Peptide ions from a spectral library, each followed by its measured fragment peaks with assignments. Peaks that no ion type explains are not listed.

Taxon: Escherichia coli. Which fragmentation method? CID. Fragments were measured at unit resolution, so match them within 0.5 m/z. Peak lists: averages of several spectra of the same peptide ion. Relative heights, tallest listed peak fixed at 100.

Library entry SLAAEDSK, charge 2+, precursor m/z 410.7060
173.10; 25 "a2"
201.10; 24 "b2"
234.20; 4 "y2"
343.20; 6 "b4"
401.80; 83 "prec-H2O 2+"
549.40; 14 "y5"
550.30; 3 "y5 13C"
587.30; 4 "b6"
620.30; 100 "y6"
621.40; 22 "y6 13C"
674.40; 4 "b7"
Probability correct: 0.99

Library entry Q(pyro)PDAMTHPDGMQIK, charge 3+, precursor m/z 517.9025
324.10; 7 "b3"
394.70; 100 "y7 2+"
463.40; 11 "y8 2+"
570.40; 9 "y10-H2O 2+"
576.20; 11 "y5"
577.20; 4 "y5 13C"
579.40; 34 "y10 2+"
672.60; 18 "y12 2+"
691.20; 7 "y6"
692.30; 4 "y6 13C"
788.30; 47 "y7"
789.20; 21 "y7 13C"
Probability correct: 0.99